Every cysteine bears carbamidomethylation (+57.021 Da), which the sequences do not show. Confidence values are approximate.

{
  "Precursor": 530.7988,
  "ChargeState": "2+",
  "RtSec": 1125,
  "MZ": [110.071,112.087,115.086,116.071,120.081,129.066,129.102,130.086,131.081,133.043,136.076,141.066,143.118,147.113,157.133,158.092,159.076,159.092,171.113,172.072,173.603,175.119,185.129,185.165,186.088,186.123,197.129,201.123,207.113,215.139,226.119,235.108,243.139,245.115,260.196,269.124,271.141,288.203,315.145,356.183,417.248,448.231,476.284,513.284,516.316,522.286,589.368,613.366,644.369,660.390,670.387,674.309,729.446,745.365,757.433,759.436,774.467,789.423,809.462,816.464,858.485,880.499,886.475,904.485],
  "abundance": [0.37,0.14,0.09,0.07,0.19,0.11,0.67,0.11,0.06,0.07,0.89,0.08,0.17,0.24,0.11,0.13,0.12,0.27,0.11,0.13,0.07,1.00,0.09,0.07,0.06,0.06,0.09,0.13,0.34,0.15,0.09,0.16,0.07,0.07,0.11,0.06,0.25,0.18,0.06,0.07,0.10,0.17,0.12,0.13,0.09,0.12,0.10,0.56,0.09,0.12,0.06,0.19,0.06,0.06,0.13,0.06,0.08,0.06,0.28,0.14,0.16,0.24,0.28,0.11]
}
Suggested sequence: YAGRPVIER
Posterior probability: 99%
Chemical formula: C47H77N15O13; Monoisotopic mass: 1059.5825 Da; Mass error: +0.5 ppm; Explained intensity: 46%; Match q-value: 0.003; Neutral mass: 1059.583 Da; Residues the ladder does not order: Y1-A2, G3-R4
What each peak is: immonium R-NH3 112.087; int AG 129.066; immonium Y 136.076; y1-NH3+ 158.092; y1+ 175.119; int PV 197.129; a2+ 207.113; b2+ 235.108; y3+ 417.248; b4+ 448.231; y4+ 516.316; p-NH3++ 522.286; y5+ 613.366; b7+ 757.433; y7-NH3+ 809.462; a8+ 858.485; y8-NH3+ 880.499; b8+ 886.475

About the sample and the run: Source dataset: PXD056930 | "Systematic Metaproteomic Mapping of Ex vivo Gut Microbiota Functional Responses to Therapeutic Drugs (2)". Recorded for this sample: organism: human gut metagenome; material: feces (ex vivo cultured gut microbiota). Proteolytic enzyme: trypsin. Instrument: Orbitrap Exploris 480; fragmentation: HCD.